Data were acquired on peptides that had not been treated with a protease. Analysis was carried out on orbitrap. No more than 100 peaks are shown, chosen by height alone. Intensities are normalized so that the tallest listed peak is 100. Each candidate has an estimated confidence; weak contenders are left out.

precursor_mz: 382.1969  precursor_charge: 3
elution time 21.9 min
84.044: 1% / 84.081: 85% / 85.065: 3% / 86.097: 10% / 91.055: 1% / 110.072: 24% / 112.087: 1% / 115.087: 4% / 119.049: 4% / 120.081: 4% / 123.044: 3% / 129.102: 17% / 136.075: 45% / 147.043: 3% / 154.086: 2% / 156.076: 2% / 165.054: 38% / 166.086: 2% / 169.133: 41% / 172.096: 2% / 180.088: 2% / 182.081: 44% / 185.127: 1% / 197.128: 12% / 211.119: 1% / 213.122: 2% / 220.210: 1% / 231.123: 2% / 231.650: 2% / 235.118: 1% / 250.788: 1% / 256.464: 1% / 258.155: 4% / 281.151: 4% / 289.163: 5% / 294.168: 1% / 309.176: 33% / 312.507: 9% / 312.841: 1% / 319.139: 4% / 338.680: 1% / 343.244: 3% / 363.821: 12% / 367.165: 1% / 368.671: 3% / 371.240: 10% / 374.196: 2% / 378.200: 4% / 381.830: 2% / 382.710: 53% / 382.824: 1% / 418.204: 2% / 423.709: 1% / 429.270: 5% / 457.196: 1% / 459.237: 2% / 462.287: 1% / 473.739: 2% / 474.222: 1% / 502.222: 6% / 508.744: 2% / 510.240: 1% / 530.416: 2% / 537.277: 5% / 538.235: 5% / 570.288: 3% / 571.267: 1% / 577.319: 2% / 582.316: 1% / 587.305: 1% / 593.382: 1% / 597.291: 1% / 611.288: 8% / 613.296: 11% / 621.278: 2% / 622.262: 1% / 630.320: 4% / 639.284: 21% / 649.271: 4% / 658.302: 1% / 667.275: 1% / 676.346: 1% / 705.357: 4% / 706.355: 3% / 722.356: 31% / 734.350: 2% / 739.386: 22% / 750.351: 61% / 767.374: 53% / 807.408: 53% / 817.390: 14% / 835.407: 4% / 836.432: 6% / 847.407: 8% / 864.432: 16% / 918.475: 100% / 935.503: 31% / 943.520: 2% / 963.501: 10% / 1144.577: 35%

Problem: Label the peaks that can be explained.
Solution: 84.081 Imm-K-NH3, 750.351 b(6)-NH3, 767.374 b(6), 136.075 Imm-Y, 182.081 y(1), 1144.577 p, 935.503 a(8), 110.072 Imm-H, 739.386 a(6), 864.432 b(7), 613.296 b(5)-NH3, 963.501 b(8), 847.407 b(7)-NH3, 836.432 a(7), 502.222 internal TEDR, 538.235 internal EDRH, 378.200 y(3), 281.151 y(2), 630.320 b(5), 508.744 y(8)++, 213.122 b(2)-NH3, 473.739 b(8)-NH3++, 474.222 b(4), 84.044 Imm-E-H2O, 423.709 b(7)-H2O++, 457.196 b(4)-NH3, 112.087 Imm-R-NH3

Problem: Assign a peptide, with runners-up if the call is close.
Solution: KTEDRHPVY (very high, 99%)

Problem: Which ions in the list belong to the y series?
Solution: y1, y2, y3 and y8.